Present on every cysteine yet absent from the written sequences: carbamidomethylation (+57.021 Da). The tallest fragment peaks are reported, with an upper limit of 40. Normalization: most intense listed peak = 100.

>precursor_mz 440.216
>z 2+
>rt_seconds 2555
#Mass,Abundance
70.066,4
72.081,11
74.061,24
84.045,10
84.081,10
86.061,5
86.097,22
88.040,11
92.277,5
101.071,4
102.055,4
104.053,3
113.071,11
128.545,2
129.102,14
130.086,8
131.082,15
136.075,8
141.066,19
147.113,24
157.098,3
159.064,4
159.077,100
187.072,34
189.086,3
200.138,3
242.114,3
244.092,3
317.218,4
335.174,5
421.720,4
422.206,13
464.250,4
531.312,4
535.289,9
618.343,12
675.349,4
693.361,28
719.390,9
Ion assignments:
74.061	imm T
84.081	imm K-17
86.097	imm L/I
88.040	a1
104.053	imm M
129.102	y1-18
130.086	y1-17
147.113	y1
159.077	a2
187.072	b2
244.092	b3
335.174	y3
422.206	y4
535.289	y5
675.349	y7-18
693.361	y7
Candidates, best first:
1) DAGTISGMK | 0.99
Molecular formula: C35H62N10O14S | Order taken from the database: D1-A2, G7-M8
Probably co-isolated: GTTSVDGLK, 2+, precursor 439.24. Ions: y3 317.218, y5 531.312, y6 618.343, y7 719.390

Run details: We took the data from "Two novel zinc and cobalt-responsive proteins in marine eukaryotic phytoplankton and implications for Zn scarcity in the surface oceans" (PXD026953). Sample details: organism: Thalassiosira pseudonana; strain: CCMP1335; material: whole cells; treatment: zinc added (no cobalt); time: log phase; medium: EDTA-buffered trace metal seawater medium. Protein digestion was performed with trypsin. Spectra from Q Exactive.